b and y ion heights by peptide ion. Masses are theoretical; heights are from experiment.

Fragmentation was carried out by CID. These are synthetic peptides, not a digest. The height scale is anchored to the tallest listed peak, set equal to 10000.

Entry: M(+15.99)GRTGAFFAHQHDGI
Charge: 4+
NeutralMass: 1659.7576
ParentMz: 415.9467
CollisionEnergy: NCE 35
moz: [400.525,505.248,536.254,462.720,407.526,357.838,491.554,486.241,389.186,571.773,510.562,364.840,453.212,600.283,308.816,353.667,381.517,569.268,304.150,442.708,295.639,369.174,189.123,478.226,434.207,590.271,132.102,285.138,519.234,546.756,231.610,205.064,610.785,650.807,441.209,260.121,706.327,361.165,737.340,236.114,777.364,181.086,221.108,924.432,884.408,955.445]
rel_int: [10000,1039,713,518,491,482,231,164,164,159,153,112,111,96,84,62,59,58,52,50,43,43,40,35,34,30,28,21,21,20,19,19,16,15,15,15,14,14,13,8,8,7,4,3,3,1]
assignment: ["y11+++","y14+++","y9++","y8++","b11+++","y9+++","b13+++","y13+++","y7++","y10++","b14+++","b10+++","b12+++","y11++","y8+++","y6++","y10+++","y5","y3","b8++","b6++","b7++","y2","b9++","y12+++","b6","y1","y5++","b5","b10++","b4++","b2","b11++","y12++","y4","b5++","y6","b3","b7","y6+++","y7","b3++","y4++","y8","b8","b9"]

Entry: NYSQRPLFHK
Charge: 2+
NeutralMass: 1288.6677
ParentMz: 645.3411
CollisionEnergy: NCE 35
moz: [1006.510,572.288,1143.569,1012.569,859.442,588.320,506.788,284.172,797.478,278.114,925.537,431.240,649.305,746.358,365.146,503.759,493.204,463.272,544.324,430.225,399.243,1175.632,321.192,641.377,325.156]
rel_int: [10000,6182,3901,2666,2460,1606,1580,1154,1143,1100,894,840,595,357,305,296,251,202,155,81,61,35,12,11,11]
assignment: ["b8","b9++","b9","y8","b7","y9++","y8++","y2","y6","b2","y7","y3","b5","b6","b3","b8++","b4","y7++","y4","b7++","y6++","y9","y5++","y5","b5++"]

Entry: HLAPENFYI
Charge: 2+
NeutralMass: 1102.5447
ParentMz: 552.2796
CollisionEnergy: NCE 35
moz: [486.732,809.394,295.165,972.457,405.201,662.326,782.372,322.187,442.234,251.150,331.666,685.319,853.409,548.283,210.124]
rel_int: [10000,4275,1774,1536,1461,345,343,240,225,191,36,33,16,3,2]
assignment: ["b8++","b7","y2","b8","b7++","b6","y6","b3","y3","b2","b6++","y5","y7","b5","b4++"]